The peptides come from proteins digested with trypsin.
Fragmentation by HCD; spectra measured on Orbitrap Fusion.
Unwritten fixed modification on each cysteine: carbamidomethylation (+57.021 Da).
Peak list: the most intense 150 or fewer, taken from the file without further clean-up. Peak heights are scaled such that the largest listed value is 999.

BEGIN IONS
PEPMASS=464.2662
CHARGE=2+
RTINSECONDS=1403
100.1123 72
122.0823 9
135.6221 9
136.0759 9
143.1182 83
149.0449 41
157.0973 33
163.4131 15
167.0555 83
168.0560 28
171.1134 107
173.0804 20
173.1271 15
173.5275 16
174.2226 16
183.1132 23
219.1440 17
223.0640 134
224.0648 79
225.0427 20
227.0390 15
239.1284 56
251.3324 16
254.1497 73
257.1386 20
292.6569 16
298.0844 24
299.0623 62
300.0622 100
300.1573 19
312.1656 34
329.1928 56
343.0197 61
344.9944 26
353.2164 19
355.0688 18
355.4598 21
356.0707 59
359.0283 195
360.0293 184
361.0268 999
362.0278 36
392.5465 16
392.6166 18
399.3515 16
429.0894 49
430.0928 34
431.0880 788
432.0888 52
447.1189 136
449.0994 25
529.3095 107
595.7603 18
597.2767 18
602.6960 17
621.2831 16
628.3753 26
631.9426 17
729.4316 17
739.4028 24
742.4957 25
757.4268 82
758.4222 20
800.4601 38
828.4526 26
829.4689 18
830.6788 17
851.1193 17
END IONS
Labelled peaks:
  171.1134 b2
  143.1182 a2
  757.4268 y6
  828.4526 y7
  628.3753 y5
  739.4028 y6-18
  300.1573 b3
Assignment: VAEEPVRK
Confidence: 0.80
Neutral mass: 926.518 Da